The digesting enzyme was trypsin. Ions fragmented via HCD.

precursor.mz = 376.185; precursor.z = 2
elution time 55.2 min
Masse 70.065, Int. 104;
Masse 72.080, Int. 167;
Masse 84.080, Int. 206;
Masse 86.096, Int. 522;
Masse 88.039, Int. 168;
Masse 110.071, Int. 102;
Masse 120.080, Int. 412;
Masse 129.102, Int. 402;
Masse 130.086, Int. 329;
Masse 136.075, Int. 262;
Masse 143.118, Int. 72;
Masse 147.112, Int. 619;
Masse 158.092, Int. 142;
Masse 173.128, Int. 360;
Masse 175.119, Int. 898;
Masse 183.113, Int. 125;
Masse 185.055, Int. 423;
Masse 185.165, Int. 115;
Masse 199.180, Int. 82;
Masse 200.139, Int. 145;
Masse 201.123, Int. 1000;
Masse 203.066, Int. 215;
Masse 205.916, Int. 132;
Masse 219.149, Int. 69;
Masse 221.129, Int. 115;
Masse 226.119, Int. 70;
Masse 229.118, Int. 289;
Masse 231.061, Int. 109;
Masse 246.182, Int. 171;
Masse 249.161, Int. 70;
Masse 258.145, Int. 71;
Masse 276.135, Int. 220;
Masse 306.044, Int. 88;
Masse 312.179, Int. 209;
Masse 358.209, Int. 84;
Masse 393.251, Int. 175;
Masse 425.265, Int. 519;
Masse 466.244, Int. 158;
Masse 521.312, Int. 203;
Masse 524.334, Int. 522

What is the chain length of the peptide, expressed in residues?
Length: 7 residues.

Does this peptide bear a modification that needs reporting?
No, none to report.

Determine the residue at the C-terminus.
It is lysine (K).

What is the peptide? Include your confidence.
DDGAFVK 95%

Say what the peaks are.
147.112 = y(1); 246.182 = y(2); 393.251 = y(3); 521.312 = y(5); 231.061 = b(2); 129.102 = y(1)-H2O; 130.086 = y(1)-NH3; 88.039 = a(1); 203.066 = a(2); 276.135 = GAF internal; 72.080 = immonium V; 84.080 = immonium K-NH3; 120.080 = immonium F

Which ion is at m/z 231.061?
mz=231.061; ion=b(2); description=the first 2 residues (DD), charge 1+

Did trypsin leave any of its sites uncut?
Zero missed sites.

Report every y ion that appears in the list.
y1, y2, y3 and y5.

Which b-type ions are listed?
b2.